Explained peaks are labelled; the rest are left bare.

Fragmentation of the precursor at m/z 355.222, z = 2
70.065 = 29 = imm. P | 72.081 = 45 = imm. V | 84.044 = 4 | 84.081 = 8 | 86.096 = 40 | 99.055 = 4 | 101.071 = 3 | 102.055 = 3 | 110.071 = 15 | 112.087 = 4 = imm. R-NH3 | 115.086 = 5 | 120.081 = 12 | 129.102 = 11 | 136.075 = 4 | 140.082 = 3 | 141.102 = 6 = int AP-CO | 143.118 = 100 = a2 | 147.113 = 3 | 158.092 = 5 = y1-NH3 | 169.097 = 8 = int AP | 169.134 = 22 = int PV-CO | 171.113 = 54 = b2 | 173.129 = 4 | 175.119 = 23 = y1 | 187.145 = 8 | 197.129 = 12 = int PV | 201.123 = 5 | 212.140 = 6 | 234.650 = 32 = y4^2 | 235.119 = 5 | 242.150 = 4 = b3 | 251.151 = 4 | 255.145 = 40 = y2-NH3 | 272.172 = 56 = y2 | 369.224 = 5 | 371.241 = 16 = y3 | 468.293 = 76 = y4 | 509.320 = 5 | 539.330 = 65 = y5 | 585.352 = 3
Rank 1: AVAPVPR 99%
Modifications: none; Chemical formula: C32H56N10O8; Calculated mass: 708.4283 Da; Intensity explained: 79%; Backbone bonds with an ion: 5 of 6; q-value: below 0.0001; Source protein: Glyceraldehyde-3-phosphate dehydrogenase GAPDH2 (GAPDH2, A0A125YM60); Taxon: Toxoplasma gondii; Precursor neutral mass: 708.429 Da

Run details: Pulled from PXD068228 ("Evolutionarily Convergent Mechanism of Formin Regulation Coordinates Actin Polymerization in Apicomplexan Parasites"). Sample origin: Toxoplasma gondii ME49. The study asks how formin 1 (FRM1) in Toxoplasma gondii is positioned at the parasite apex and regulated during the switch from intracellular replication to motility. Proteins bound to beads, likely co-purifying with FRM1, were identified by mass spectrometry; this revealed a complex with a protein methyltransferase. The sample: strain: ME49; extract: in-gel tryptic digest. Digestion protease: trypsin. The measurements were made on Orbitrap Eclipse.